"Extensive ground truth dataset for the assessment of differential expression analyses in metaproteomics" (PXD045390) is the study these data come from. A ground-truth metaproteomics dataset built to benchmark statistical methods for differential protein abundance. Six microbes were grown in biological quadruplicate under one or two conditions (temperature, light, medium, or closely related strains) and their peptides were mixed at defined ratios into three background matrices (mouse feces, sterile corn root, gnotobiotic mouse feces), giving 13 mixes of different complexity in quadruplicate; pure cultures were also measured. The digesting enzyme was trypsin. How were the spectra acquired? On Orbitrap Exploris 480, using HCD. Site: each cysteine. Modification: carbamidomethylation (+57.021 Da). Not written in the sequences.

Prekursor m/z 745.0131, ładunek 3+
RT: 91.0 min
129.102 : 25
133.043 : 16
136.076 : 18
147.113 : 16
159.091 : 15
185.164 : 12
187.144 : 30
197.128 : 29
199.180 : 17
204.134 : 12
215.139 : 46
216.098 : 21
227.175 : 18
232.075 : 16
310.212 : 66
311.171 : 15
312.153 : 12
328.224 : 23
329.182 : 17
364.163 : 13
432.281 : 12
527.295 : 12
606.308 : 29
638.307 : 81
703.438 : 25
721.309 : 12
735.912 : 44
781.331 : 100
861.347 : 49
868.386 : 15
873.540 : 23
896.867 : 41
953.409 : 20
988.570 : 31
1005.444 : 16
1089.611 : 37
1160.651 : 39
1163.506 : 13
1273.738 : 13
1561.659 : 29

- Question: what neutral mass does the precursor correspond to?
  Take the m/z, subtract 1.00728, multiply what remains by 3, and you get 2232.017 Da.

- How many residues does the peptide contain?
  The peptide has 20 residues.

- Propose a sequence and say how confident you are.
  LTLLACPDADSAHFEVECGK (high)

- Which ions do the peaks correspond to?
  147.113 = y1, 204.134 = y2, 364.163 = y3, 868.386 = y7, 1005.444 = y8, 1163.506 = y10, 1561.659 = y14, 781.331 = y14^2+, 861.347 = y15^2+, 896.867 = y16^2+, 953.409 = y17^2+, 215.139 = b2, 328.224 = b3, 129.102 = y1-H2O, 197.128 = b2-H2O, 310.212 = b3-H2O, 187.144 = a2, 199.180 = LL-CO internal, 227.175 = LL internal, 232.075 = AC internal, 133.043 = C(cam) immonium

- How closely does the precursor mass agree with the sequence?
  The error is -0.7 ppm relative to the theoretical m/z of 745.0136.

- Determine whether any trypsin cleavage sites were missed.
  Missed cleavages: none.

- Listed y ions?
  y1, y2, y3, y7, y8, y10, y14, y15, y16 and y17.

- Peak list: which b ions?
  b2 and b3.